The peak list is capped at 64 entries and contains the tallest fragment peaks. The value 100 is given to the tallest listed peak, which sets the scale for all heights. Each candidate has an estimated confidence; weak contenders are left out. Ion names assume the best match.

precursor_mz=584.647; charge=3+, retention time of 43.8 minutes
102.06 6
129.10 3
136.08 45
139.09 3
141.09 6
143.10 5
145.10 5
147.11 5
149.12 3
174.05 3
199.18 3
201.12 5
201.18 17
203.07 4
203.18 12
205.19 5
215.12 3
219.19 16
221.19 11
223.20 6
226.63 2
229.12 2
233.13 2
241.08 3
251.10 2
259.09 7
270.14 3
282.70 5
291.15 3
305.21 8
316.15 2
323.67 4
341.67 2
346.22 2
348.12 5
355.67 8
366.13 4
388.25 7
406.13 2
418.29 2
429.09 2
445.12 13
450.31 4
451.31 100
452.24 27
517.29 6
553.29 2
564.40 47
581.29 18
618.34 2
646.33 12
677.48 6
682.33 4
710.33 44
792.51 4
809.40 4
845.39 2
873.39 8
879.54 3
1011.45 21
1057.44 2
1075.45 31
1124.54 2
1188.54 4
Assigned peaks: 451.31: y1 +K[+304.2054] | 564.40: y2 +L | 282.70: y2++ | 677.48: y3 +L | 792.51: y4 +D | 879.54: y5 +S | 452.24: b1 +[+304.2054]-M[+15.9949] | 581.29: b2 +E | 710.33: b3 +E | 873.39: b4 +Y | 1075.45: b6 +SD | 1188.54: b7 +L | 388.25: y4-NH3++ | 517.29: b2-CH4SO | 646.33: b3-CH4SO | 809.40: b4-CH4SO | 1011.45: b6-CH4SO | 1057.44: b6-H2O | 1124.54: b7-CH4SO | 553.29: a2 | 682.33: a3 | 845.39: a4 | 201.12: int DL-CO | 203.07: int SD | 229.12: int DL | 241.08: int EE-H2O | 251.10: int YS | 259.09: int EE | 316.15: int SDL | 348.12: int YSD-H2O | 366.13: int YSD | 102.06: Imm-E | 136.08: Imm-Y | 305.21: intact tag
Potential peptides: {"[+304.2054]-M[+15.9949]EEYSDLLK[+304.2054]": 0.99}
Modifications: an iTRAQ 8-plex tag on the N-terminus, oxidation on M1 and an iTRAQ 8-plex tag on K9
Formula: C63[13C]14H126N16[15N]2O25S
Monoisotopic mass: 1750.9273 Da
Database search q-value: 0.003

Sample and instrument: In terms of species, the sample is from Rattus rattus. Recorded for this sample: material: INS-1E insulinoma cells; strain: INS-1E. Proteins were proteolysed with trypsin. Run on LTQ Orbitrap Velos, fragmented with HCD.